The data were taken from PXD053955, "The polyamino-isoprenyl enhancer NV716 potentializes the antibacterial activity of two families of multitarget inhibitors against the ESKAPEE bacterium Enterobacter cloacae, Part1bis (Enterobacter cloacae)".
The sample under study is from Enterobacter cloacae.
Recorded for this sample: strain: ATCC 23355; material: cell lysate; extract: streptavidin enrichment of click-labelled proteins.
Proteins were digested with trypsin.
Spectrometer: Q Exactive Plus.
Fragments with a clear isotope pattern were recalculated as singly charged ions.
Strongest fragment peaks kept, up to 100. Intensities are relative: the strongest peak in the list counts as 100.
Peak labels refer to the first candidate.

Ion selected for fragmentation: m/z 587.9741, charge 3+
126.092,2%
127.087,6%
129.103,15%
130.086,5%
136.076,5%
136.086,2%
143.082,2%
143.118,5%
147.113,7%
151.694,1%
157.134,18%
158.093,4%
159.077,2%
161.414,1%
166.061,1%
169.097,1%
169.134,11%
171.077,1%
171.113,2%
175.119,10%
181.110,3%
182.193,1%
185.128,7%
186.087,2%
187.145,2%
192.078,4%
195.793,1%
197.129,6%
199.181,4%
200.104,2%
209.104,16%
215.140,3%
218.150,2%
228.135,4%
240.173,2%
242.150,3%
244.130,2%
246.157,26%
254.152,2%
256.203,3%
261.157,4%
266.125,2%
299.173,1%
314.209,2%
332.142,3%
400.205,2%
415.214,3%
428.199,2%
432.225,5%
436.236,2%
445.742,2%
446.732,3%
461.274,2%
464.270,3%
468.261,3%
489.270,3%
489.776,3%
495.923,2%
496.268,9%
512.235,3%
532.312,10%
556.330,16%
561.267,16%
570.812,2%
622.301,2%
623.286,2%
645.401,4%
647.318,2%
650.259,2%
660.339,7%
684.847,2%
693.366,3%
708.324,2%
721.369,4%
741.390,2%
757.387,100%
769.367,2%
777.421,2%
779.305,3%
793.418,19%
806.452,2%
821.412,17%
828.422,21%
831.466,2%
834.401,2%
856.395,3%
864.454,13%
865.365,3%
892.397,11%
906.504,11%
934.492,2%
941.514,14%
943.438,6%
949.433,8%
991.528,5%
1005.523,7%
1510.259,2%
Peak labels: 175.119 y1 | 246.157 y2 | 432.225 y4 | 561.267 y5 | 660.339 y6 | 757.387 y7 | 828.422 y8 | 941.514 y9 | 684.847 y13++ | 777.421 y15++ | 209.104 b2 | 266.125 b3 | 708.324 b7 | 821.412 b8 | 934.492 b9 | 1005.523 b10 | 158.093 y1-NH3 | 181.110 a2 | 793.418 a8 | 906.504 a9 | 143.118 internal-GI-CO | 157.134 internal-LA-CO | 169.097 internal-AP | 169.134 internal-PV-CO | 171.113 internal-GI | 185.128 internal-LA | 197.129 internal-PV | 428.199 internal-PC(+57.02)GI | 512.235 internal-PVEAD
Plausible peptides:
#1 AHGKPC(+57.02)GILAPVEADAR 0.99
Mods: carbamidomethylation on C6
Elemental formula: C75H124N24O23S
Theoretical neutral mass: 1760.8992 Da
Mass error: +0.7 ppm
Cleavages seen: 12 of 16
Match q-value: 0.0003
Organism: Enterobacter cloacae
Measured neutral mass: 1760.900 Da
Order not fixed by the main ion series: A1-H2, P5-G7, A14-D15